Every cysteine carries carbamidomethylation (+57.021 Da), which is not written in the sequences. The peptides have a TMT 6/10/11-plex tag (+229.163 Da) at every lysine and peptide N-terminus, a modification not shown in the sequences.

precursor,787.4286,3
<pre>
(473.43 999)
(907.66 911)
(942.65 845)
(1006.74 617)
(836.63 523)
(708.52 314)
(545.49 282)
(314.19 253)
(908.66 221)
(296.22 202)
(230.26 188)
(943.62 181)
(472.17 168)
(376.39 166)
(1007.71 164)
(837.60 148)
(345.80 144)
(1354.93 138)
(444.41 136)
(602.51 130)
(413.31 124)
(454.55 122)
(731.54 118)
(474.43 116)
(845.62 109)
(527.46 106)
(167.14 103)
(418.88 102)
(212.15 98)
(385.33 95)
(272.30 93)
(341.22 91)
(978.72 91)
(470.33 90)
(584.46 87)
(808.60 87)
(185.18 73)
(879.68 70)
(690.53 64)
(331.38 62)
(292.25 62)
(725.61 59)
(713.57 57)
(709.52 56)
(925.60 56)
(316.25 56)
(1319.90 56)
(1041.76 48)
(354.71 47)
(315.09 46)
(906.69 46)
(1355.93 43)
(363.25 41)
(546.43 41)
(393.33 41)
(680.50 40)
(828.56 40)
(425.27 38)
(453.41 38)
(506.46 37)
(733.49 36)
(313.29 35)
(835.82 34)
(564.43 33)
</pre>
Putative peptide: TITYQAVPSEVPNEEPK - high
PTMs: only the fixed ones | Bonds covered: 14 of 16 | Taxon: Homo sapiens | Residues the ladder does not order: P8-E10
Fragment ions:
- b1, 331.38
- y1, 376.39
- b5^2, 418.88
- b2, 444.41
- b6^2, 454.55
- y6^2, 472.17
- y2, 473.43
- y2 isotope, 474.43
- b3-H2O, 527.46
- b3, 545.49
- b3 isotope, 546.43
- y3-H2O, 584.46
- y3, 602.51
- a4, 680.50
- b4-H2O, 690.53
- b4, 708.52
- b4 isotope, 709.52
- y4-H2O, 713.57
- y4, 731.54
- a5, 808.60
- y5-NH3, 828.56
- b5, 836.63
- b5 isotope, 837.60
- y5, 845.62
- a6, 879.68
- b6, 907.66
- y6-NH3, 925.60
- y6, 942.65
- y6 isotope, 943.62
- a7, 978.72
- b7, 1006.74
- b7 isotope, 1007.71
- y7, 1041.76
- b10, 1319.90
- y10, 1354.93
- y10 isotope, 1355.93

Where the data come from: Sample: Homo sapiens. The digest was prepared with trypsin. Instrument used: Orbitrap Fusion. Fragmentation used: HCD. Fragment masses are of low resolution, good to about 0.5 m/z.